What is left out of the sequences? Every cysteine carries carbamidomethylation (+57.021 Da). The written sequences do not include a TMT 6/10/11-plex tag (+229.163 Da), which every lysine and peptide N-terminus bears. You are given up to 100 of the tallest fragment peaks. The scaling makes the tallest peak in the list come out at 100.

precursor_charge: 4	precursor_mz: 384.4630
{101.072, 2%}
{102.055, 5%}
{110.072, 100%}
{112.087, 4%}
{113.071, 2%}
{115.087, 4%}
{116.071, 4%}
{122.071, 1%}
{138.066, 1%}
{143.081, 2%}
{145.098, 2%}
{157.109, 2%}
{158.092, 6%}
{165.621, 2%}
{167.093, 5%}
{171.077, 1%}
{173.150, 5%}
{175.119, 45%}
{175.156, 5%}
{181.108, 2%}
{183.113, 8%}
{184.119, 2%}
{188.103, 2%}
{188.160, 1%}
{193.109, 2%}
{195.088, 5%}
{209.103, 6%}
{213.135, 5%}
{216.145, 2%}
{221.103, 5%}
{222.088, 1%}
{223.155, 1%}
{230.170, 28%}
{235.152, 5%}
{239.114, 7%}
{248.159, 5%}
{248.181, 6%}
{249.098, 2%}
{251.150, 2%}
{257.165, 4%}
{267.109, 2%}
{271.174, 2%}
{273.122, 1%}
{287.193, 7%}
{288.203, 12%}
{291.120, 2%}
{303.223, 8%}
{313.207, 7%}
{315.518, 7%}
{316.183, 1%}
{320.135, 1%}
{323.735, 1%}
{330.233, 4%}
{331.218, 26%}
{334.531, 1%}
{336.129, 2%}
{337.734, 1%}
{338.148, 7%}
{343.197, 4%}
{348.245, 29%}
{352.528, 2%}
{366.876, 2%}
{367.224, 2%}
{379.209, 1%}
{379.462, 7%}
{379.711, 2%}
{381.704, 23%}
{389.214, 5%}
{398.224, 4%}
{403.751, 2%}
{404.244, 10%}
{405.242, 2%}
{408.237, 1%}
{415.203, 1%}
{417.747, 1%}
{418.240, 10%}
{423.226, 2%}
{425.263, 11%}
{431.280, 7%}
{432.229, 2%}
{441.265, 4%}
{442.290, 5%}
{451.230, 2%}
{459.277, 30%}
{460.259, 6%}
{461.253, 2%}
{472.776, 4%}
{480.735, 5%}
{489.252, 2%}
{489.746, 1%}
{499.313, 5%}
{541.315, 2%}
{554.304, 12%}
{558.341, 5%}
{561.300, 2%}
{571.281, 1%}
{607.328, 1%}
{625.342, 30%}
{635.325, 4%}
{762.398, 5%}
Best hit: TQVNTHAEHLR
Probability correct: 99%
Mass error: +0.9 ppm; Intensity explained: 65%; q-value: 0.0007; Protein: Apolipoprotein A-IV (APOA4, M3W955); Protein positions: 144-154; Neutral mass: 1533.823 Da
Fragment annotation:
- 175.119: y1 +R
- 288.203: y2 +L
- 425.263: y3 +H
- 213.135: y3++
- 554.304: y4 +E
- 625.342: y5 +A
- 762.398: y6 +H
- 381.704: y6++
- 432.229: y7++ +T
- 489.252: y8++ +N
- 331.218: b1 +T
- 459.277: b2 +Q
- 558.341: b3 +V
- 157.109: y1-H2O
- 158.092: y1-NH3
- 271.174: y2-NH3
- 408.237: y3-NH3
- 607.328: y5-H2O
- 423.226: y7-H2O++
- 480.735: y8-NH3++
- 441.265: b2-H2O
- 541.315: b3-NH3
- 303.223: a1
- 431.280: a2
- 181.108: internal HA-CO
- 209.103: internal HA
- 221.103: internal TH-H2O
- 223.155: internal HL-CO
- 239.114: internal TH
- 249.098: internal EH-H2O
- 251.150: internal HL
- 267.109: internal EH
- 320.135: internal HAE-H2O
- 338.148: internal HAE
- 451.230: internal AEHL
- 101.072: imm Q
- 102.055: imm E
- 110.072: imm H
- 112.087: imm R-NH3
- 230.170: whole tag

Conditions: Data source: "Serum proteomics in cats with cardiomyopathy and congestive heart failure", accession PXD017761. Source organism: Felis catus. Sample details: material: serum. The sample was digested using trypsin. For these measurements the instrument was Q Exactive.